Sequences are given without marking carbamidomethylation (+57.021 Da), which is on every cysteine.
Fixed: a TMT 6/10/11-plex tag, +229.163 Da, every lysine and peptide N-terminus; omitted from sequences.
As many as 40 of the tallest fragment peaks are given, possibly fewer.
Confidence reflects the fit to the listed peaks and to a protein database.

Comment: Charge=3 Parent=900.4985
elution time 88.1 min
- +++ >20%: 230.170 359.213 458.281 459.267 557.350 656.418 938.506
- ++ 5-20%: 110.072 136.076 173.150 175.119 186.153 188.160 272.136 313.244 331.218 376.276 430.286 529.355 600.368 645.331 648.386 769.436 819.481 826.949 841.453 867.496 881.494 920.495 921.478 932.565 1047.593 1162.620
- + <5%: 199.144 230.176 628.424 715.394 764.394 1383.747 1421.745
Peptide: EVVVYLDDNQKPPVGEGLNR (0.99)
Chemical formula: C114[13C]8H197N29[15N]2O37
Calculated monoisotopic mass: 2698.4696 Da
Precursor mass error: +1.5 ppm
Bonds covered: 14 of 19
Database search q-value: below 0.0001
Protein: Nuclear pore complex protein Nup98-Nup96 (NUP98, P52948)
Position in protein: 798-817
Species: Homo sapiens
Fragment ions: 136.08: imm Y; 175.12: y1; 199.14: VV internal; 230.17: intact tag; 272.14: y2-NH3; 331.22: a1; 359.21: b1; 430.29: a2; 458.28: b2; 459.27: y4; 529.36: a3; 557.35: b3; 600.37: NQK internal; 628.42: a4; 645.33: y6; 648.39: y10^2; 656.42: b4; 715.39: DNQK internal; 769.44: y12^2; 819.48: b5; 826.95: y13^2; 841.45: y8; 881.49: b11^2; 920.50: y9-H2O; 921.48: y9-NH3; 932.57: b6; 938.51: y9; 1047.59: b7; 1162.62: b8

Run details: Species: Homo sapiens. Peptides were produced with trypsin as the protease. Peptides were fragmented with HCD and the spectra were recorded on Q Exactive HF.